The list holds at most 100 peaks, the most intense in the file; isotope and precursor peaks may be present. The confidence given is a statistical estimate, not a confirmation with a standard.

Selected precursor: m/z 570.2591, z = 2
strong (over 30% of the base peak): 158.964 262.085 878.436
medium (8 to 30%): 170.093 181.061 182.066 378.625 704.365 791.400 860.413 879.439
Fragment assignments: 704.365 y6 | 791.400 y7 +S | 878.436 y8 +S | 262.085 b2 +NM[+15.9949] | 860.413 y8-H2O | 879.439 y8 13C
Top hit: NM[+15.9949]SSTSNINR, very likely, 90%
PTMs: oxidation on M2
Chemical formula: C42H74N16O19S
Theoretical neutral mass: 1138.5037 Da
Precursor error: -0.0 ppm
Intensity explained: 65%
Cleavages seen: 3 of 9
Observed mass: 1138.504 Da
Order not shown by the fragments: N1-M2, T5-R10

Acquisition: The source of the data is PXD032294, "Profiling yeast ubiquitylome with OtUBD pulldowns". The sample was prepared from Saccharomyces cerevisiae. Proteolysis was carried out with trypsin. Acquisition was done on Q Exactive.